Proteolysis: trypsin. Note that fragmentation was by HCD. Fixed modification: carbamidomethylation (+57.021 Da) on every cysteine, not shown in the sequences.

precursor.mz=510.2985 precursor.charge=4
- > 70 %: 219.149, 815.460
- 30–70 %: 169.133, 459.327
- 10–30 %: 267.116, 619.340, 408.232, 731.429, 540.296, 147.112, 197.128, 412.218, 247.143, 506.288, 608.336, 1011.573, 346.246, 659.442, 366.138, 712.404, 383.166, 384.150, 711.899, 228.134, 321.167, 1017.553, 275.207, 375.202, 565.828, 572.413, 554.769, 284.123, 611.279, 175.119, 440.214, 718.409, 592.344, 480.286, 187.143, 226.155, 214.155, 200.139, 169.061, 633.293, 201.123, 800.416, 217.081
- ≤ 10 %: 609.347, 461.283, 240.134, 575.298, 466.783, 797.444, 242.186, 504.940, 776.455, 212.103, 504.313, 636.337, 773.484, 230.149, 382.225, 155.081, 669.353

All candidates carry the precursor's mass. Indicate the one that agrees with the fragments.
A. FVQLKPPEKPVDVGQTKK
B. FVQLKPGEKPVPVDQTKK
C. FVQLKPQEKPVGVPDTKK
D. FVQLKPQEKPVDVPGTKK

Answer: B

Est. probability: 0.99
Fragment ions: {"147.11": "y(1)+", "275.21": "y(2)+", "504.31": "y(4)+", "619.34": "y(5)+", "718.41": "y(6)+", "815.46": "y(7)+", "408.23": "y(7)++", "1011.57": "y(9)+", "506.29": "y(9)++", "711.90": "y(13)++", "247.14": "b(2)+", "375.20": "b(3)+", "797.44": "y(7)-H2O+", "219.15": "a(2)+", "284.12": "internal-PGE", "412.22": "internal-KPGE", "440.21": "internal-PVDQ", "608.34": "internal-PGEKPV", "636.34": "internal-PVPVDQ", "669.35": "internal-PVDQTK", "712.40": "y(13)++ iso1"}